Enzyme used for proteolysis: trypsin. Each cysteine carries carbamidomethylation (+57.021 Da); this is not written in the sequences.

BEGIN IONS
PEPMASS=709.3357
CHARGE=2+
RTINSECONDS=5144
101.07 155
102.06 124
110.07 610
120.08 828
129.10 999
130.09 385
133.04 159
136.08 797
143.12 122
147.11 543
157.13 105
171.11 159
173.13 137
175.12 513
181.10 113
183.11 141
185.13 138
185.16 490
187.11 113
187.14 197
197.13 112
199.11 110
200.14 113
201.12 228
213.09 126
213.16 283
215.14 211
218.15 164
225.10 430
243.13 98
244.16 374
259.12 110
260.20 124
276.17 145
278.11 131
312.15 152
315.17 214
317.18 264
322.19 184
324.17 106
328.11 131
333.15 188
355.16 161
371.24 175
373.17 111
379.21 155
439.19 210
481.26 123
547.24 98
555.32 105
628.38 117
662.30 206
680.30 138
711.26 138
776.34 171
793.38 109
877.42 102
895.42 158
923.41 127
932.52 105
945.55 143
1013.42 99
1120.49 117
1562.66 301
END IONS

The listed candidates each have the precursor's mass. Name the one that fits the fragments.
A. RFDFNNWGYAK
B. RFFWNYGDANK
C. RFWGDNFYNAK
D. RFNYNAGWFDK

C; RFWGDNFYNAK. How many b and y ions match? 2 for A, 1 for B, 5 for C and 1 for D.

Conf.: high, 99%
Labelled peaks: y1 +K (147.11), y2 +A (218.15), b5 (662.30), b6 +N (776.34), b7 +F (923.41), y1-H2O (129.10), y1-NH3 (130.09), y2-H2O (200.14), y2-NH3 (201.12), y3-NH3 (315.17), a7 (895.42), imm(F) (120.08), imm(Y) (136.08)